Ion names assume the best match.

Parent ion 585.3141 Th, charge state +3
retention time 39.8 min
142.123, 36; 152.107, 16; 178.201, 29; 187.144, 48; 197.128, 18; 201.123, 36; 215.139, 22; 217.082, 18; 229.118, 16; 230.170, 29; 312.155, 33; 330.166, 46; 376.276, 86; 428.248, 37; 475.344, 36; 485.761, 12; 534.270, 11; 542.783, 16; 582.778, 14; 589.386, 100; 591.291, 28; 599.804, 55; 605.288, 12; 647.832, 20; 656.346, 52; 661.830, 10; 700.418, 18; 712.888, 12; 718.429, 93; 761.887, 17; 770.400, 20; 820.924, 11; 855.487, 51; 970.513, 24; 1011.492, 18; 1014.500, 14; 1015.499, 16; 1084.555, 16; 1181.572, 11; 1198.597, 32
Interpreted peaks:
* 376.28 = y1 +K[+229.1629]
* 475.34 = y2 +V
* 589.39 = y3 +N
* 718.43 = y4 +E
* 855.49 = y5 +H
* 428.25 = y5++
* 970.51 = y6 +D
* 485.76 = y6++
* 1084.56 = y7 +N
* 542.78 = y7++
* 1198.60 = y8 +N
* 599.80 = y8++
* 656.35 = y9++ +I
* 712.89 = y10++ +I
* 770.40 = y11++ +D
* 820.92 = y12++ +T
* 215.14 = b2 +LT
* 330.17 = b3 +D
* 700.42 = y4-H2O
* 534.27 = y7-NH3++
* 1181.57 = y8-NH3
* 591.29 = y8-NH3++
* 647.83 = y9-NH3++
* 761.89 = y11-NH3++
* 197.13 = b2-H2O
* 312.16 = b3-H2O
* 187.14 = a2
* 201.12 = int(DI-CO)
* 217.08 = int(TD)
* 229.12 = int(DI)
* 230.17 = intact tag
Interpretation: LTDIINNDHENVK[+229.1629], secure, 99%
Elemental formula: C72[13C]4H125N20[15N]O26 | Precursor error: -0.3 ppm | Bond coverage: 12 of 12 | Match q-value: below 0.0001 | Source protein: Glycerol-3-phosphate dehydrogenase 1-like protein (Gpd1l, Q3ULJ0) | Neutral mass: 1752.920 Da | Order not shown by the fragments: none

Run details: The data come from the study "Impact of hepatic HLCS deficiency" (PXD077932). Source species: Mus musculus. Sample details: run type: fraction series; material: liver; genotype: Hlcs floxed; time: 24 h fasted; tmt mix: eGFP-injected control and iCre-injected Hlcs liver knockout; fraction: 21. Digestion: trypsin. The spectra come from Orbitrap Fusion Lumos, and fragmentation was by HCD.